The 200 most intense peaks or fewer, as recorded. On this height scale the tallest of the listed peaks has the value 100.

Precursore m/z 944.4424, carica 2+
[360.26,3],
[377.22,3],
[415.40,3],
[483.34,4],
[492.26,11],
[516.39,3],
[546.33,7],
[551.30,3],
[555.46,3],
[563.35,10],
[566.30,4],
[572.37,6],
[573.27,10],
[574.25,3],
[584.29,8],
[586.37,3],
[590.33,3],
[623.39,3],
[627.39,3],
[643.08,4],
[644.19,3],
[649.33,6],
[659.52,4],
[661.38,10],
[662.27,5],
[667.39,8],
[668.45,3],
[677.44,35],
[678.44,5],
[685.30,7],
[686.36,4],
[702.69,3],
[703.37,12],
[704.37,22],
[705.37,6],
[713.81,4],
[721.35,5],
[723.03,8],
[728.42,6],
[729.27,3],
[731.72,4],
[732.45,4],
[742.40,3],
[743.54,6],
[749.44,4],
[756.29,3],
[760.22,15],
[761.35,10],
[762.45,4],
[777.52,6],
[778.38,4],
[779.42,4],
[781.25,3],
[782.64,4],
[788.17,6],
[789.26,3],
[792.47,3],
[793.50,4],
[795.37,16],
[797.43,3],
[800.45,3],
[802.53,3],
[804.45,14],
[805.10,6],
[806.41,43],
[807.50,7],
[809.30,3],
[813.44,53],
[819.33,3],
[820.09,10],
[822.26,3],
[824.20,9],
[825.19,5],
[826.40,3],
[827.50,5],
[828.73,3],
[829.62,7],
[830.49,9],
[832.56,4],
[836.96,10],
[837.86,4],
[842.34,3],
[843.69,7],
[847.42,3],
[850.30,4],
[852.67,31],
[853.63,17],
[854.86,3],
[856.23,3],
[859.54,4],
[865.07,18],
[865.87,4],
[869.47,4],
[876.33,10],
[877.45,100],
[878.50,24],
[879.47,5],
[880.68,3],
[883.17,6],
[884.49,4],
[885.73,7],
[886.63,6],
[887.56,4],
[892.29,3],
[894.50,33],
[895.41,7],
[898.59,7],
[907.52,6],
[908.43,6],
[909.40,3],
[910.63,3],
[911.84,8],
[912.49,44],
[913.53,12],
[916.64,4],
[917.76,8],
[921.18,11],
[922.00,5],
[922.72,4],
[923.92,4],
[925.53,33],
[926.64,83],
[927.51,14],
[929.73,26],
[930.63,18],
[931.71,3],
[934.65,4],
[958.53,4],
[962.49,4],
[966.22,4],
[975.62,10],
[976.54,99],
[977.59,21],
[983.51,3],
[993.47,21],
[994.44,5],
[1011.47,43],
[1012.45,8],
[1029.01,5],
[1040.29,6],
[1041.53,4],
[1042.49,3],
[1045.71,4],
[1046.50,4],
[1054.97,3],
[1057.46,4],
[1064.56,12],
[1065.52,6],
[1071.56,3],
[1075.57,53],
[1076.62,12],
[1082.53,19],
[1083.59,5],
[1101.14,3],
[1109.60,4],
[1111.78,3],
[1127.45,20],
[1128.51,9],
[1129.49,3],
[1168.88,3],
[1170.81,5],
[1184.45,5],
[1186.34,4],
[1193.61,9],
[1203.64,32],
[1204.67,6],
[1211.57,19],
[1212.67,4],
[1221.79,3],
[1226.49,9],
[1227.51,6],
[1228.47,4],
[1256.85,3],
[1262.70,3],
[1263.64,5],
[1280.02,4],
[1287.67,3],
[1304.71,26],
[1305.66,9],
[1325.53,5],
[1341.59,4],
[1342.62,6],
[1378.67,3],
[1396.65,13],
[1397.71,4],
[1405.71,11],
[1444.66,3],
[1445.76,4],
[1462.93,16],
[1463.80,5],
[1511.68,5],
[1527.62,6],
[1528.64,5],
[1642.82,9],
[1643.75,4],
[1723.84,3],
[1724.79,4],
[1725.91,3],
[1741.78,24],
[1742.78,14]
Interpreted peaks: 377.22 [y(3) +MVK] | 492.26 [y(4) +D] | 563.35 [y(5) +A] | 677.44 [y(6) +N] | 806.41 [y(7) +E] | 877.45 [y(8) +A] | 976.54 [y(9) +V] | 1075.57 [y(10) +V] | 1203.64 [y(11) +Q] | 1304.71 [y(12) +T] | 1405.71 [y(13) +T] | 703.37 [y(13)^2+] | 584.29 [b(5)] | 685.30 [b(6) +T] | 912.49 [b(8) +QV] | 1011.47 [b(9) +V] | 1082.53 [b(10) +A] | 1211.57 [b(11) +E] | 1396.65 [b(13) +NA] | 1511.68 [b(14) +D] | 1642.82 [b(15) +M] | 1741.78 [b(16) +V] | 360.26 [y(3)-NH3] | 546.33 [y(5)-NH3] | 958.53 [y(9)-H2O] | 1287.67 [y(12)-NH3] | 1445.76 [y(14)-NH3] | 804.45 [y(15)-H2O^2+] | 566.30 [b(5)-H2O] | 667.39 [b(6)-H2O] | 795.37 [b(7)-H2O] | 894.50 [b(8)-H2O] | 993.47 [b(9)-H2O] | 1064.56 [b(10)-H2O] | 1193.61 [b(11)-H2O] | 1378.67 [b(13)-H2O] | 1723.84 [b(16)-H2O] | 1724.79 [b(16)-NH3] | 813.44 [b(7) or y(15)^2+] | 668.45 [b(6)-H2O isotope] | 678.44 [y(6) isotope] | 686.36 [b(6) isotope] | 807.50 [y(7) isotope] | 878.50 [y(8) isotope] | 913.53 [b(8) isotope] | 977.59 [y(9) isotope] | 1012.45 [b(9) isotope] | 1076.62 [y(10) isotope] | 1083.59 [b(10) isotope] | 1204.67 [y(11) isotope] | 1212.67 [b(11) isotope] | 1305.66 [y(12) isotope] | 1397.71 [b(13) isotope] | 1643.75 [b(15) isotope] | 1725.91 [b(16)-NH3 isotope] | 1742.78 [b(16) isotope]
Putative IDs: {"DFYGTTQVVAENADMVK": 0.99}
Elemental formula: C82H126N20O29S; Calculated monoisotopic mass: 1886.8720 Da; Error: -0.9 ppm; Intensity explained: 51%; Bond coverage: 13 of 16; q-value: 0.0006; From protein: Aspartate--tRNA ligase (aspS, A0A1M6BWM7); Residues: 43-59; Organism: Butyrivibrio fibrisolvens; Observed mass: 1886.870 Da; Order not shown by the fragments: D1-G4

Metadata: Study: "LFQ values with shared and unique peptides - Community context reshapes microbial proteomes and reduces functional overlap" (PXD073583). Sample details: medium: YCFA medium. Digest: trypsin. Fragmentation was done with CID. Low-resolution MS/MS; allow 0.5 m/z on fragment masses.